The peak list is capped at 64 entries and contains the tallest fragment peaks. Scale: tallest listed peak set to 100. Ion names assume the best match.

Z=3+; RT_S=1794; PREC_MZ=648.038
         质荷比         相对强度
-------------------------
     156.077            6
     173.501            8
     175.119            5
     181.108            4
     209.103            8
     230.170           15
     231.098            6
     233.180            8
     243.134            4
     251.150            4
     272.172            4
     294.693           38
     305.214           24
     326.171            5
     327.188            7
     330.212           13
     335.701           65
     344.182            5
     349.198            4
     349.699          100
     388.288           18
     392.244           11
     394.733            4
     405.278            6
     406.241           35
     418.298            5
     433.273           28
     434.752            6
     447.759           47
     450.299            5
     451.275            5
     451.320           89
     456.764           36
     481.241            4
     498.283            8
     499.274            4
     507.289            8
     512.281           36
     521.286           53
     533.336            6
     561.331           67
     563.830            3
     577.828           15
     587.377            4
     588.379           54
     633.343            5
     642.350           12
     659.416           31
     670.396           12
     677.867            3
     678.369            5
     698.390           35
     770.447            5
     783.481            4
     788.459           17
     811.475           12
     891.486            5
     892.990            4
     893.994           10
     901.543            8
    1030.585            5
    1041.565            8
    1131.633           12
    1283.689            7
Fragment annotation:
451.320  y1 +K[TMTpro]
588.379  y2 +H
294.693  y2++
659.416  y3 +A
330.212  y3++
788.459  y4 +E
394.733  y4++
901.543  y5 +L
451.275  y5++
1030.585  y6 +E
1131.633  y7 +T
433.273  b1 +[TMTpro]-Q
561.331  b2 +Q
698.390  b3 +H
349.699  b3++
811.475  b4 +L
406.241  b4++
456.764  b5++ +T
1041.565  b6 +E
521.286  b6++
577.828  b7++ +L
1283.689  b8 +E
642.350  b8++
677.867  b9++ +A
770.447  y4-H2O
447.759  b5-H2O++
512.281  b6-H2O++
633.343  b8-H2O++
405.278  a1
533.336  a2
670.396  a3
783.481  a4
181.108  int. AH-CO
209.103  int. AH
231.098  int. TE
243.134  int. EL
251.150  int. HL
326.171  int. LTE-H2O
344.182  int. LTE
481.241  int. HLTE
305.214  intact tag
678.369  b9++ iso1
Peptide: [TMTpro]-QQHLTELEAHK[TMTpro] (confidence 0.99)
Modifications: a TMTpro tag on the N-terminus and a TMTpro tag on K11
Calculated mass: 1941.0929 Da
Cleavages seen: 10 of 10
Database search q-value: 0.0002
Measured neutral mass: 1941.092 Da
Order not shown by the fragments: none

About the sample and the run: Species of origin: Rattus norvegicus. Proteins were digested with trypsin. Instrument used: Orbitrap Fusion. Fragmentation used: HCD.